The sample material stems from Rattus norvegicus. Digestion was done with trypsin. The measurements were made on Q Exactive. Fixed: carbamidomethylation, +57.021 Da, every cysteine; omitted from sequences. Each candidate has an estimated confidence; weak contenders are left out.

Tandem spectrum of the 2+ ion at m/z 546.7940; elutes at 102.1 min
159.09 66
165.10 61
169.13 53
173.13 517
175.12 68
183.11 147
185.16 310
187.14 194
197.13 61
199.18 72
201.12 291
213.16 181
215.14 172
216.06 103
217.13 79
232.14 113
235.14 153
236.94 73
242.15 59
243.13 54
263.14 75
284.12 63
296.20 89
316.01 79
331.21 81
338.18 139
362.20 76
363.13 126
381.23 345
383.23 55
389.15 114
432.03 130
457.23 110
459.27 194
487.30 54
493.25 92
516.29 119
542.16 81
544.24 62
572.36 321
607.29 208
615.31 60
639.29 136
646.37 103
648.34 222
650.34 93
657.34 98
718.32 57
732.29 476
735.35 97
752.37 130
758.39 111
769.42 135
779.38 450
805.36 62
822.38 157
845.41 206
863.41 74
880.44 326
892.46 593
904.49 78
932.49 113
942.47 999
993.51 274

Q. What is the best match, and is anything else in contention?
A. VTLMEQLMK (98%)

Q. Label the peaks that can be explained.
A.
ion	m/z
a2	173.13
b2-H2O	183.11
b2	201.12
b3-H2O	296.20
internal-MEQ	389.15
y5	648.34
y6	779.38
y7	892.46
y8	993.51
Further peaks fit a co-eluting peptide: FKLPPGEYVLVPSTFEPHK/4 at m/z 547.05, with y3 381.23, y5 657.34, b7 769.42, b8 932.49, y8 942.47